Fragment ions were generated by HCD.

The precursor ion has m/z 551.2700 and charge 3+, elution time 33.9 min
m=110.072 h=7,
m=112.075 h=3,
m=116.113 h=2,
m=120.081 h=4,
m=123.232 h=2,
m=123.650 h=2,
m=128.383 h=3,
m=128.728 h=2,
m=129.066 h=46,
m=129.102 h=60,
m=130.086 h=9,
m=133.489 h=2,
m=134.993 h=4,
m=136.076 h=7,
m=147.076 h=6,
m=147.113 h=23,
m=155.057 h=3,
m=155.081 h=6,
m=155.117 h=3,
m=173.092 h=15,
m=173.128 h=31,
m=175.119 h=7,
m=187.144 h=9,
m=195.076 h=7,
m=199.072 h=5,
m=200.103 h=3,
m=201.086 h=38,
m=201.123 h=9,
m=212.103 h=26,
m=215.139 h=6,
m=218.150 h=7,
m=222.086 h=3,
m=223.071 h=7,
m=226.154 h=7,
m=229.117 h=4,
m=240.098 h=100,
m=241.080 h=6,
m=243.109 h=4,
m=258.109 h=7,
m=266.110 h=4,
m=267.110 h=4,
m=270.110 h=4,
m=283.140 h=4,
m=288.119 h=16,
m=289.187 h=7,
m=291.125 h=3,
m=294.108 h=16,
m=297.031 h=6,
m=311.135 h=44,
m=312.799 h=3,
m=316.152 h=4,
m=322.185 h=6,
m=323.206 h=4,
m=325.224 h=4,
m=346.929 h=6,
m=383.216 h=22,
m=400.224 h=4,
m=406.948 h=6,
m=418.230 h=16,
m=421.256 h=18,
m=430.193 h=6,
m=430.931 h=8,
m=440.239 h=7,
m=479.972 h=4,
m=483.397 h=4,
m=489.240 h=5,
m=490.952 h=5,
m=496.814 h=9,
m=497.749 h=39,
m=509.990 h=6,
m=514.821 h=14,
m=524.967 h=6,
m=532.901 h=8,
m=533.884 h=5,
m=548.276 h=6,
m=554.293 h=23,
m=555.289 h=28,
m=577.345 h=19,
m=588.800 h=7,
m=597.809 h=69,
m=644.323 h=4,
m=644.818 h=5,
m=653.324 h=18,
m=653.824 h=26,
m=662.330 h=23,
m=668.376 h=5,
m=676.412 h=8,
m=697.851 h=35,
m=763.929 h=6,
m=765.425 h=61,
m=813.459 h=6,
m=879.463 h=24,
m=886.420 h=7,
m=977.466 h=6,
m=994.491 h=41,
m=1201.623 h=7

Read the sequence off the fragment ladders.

At charge 3+, a precursor m/z of 551.2700 gives a neutral mass of 1650.788 Da.

y ions in order from the C-terminus, measured from water plus a proton (19.018):
y1 147.113: +128.095 = K
y2 218.150: +71.037 = A
y3 289.187: +71.037 = A
y4 418.230: +129.043 = E
y5 555.289: +137.059 = H
y6 668.376: +113.087 = L/I
y7 765.425: +97.049 = P
y8 879.463: +114.038 = N
y9 994.491: +115.028 = D
From the last y ion to the intact peptide (MH+): 657.30 = an unresolved gap

These singly charged ions give only part of the sequence: <gap 657.30>DNPLHEAAK. L = Leu or Ile.

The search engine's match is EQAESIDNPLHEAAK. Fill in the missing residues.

- EQAESI: calculated 657.297, observed 657.30
Calculated mass 1650.785 Da; observed 1650.788 Da.

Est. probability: 0.99
Ions assigned: {"147.113": "y1", "218.150": "y2", "289.187": "y3", "418.230": "y4", "555.289": "y5", "668.376": "y6", "765.425": "y7", "383.216": "y7^2", "879.463": "y8", "440.239": "y8^2", "994.491": "y9", "497.749": "y9^2", "554.293": "y10^2", "597.809": "y11^2", "662.330": "y12^2", "697.851": "y13^2", "258.109": "b2", "129.102": "y1-18", "130.086": "y1-17", "201.123": "y2-17", "977.466": "y9-17", "489.240": "y9-17^2", "588.800": "y11-18^2", "653.324": "y12-18^2", "653.824": "y12-17^2", "240.098": "b2-18", "241.080": "b2-17", "311.135": "b3-18", "173.092": "int(AE-28)", "200.103": "int(QA)", "201.086": "int(AE)", "212.103": "int(NP)", "229.117": "int(ID)", "267.110": "int(HE)", "270.110": "int(AES-18)", "288.119": "int(AES)", "316.152": "int(SID)", "430.193": "int(SIDN)", "110.072": "imm(H)"}